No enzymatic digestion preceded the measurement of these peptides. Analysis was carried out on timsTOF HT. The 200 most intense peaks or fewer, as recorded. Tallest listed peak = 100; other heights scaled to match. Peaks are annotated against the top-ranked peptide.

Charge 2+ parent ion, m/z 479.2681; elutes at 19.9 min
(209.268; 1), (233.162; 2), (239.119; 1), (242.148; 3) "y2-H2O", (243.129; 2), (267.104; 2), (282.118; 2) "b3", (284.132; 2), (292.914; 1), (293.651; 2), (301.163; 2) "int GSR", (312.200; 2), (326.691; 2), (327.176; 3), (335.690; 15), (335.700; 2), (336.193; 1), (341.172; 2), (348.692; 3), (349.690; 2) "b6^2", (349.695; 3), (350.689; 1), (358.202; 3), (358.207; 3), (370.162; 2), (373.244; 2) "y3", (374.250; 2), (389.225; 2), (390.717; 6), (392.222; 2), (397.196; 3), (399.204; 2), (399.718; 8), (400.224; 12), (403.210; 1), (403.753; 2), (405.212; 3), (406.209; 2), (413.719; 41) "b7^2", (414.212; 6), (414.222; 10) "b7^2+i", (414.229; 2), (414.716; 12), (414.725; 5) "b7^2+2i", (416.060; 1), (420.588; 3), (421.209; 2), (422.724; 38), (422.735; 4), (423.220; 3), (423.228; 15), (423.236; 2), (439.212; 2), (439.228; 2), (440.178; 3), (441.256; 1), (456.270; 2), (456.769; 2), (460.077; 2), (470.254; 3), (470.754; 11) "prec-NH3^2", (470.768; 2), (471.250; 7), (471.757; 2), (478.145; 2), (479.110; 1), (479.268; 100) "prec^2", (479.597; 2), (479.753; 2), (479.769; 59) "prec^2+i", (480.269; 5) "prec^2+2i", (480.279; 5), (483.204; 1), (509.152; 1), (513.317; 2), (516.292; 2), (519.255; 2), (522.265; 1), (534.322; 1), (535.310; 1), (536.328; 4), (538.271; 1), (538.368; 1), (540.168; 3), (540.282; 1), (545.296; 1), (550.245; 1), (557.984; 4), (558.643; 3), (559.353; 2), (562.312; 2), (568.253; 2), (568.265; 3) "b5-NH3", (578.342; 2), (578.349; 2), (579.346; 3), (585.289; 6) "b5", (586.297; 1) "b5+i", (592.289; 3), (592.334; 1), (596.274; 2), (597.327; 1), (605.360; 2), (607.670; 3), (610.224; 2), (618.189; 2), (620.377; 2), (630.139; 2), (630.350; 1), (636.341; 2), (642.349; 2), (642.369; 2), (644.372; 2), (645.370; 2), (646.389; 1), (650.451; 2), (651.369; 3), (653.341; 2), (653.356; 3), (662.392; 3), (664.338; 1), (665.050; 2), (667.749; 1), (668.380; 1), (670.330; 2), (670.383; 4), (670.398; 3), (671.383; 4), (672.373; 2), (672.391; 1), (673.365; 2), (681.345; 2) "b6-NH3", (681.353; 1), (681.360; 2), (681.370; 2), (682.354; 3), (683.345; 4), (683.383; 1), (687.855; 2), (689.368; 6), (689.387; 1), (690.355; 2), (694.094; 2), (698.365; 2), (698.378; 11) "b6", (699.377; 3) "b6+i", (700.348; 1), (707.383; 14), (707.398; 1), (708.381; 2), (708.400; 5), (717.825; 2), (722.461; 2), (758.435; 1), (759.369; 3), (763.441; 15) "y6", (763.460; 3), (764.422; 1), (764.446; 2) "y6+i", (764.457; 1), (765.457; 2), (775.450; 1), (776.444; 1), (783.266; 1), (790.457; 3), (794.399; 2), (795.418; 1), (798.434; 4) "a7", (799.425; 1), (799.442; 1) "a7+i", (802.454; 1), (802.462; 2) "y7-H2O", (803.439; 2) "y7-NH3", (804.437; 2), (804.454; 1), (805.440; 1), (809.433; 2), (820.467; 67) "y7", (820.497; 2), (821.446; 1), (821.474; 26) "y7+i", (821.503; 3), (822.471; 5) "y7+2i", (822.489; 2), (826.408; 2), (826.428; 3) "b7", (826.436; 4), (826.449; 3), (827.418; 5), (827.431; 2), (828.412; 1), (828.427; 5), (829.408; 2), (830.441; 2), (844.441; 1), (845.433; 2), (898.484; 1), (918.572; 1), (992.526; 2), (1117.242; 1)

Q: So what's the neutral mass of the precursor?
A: Mass (neutral) 956.522 Da, computed as (m/z − 1.00728) × 2.

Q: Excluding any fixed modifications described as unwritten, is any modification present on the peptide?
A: None.

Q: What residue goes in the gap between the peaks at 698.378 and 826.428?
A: The difference is 128.050, which corresponds to glutamine (Q), residue mass 128.059.

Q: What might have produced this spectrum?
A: HGSRFIQL
Match probability: 0.98

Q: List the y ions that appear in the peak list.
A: y3, y6 and y7.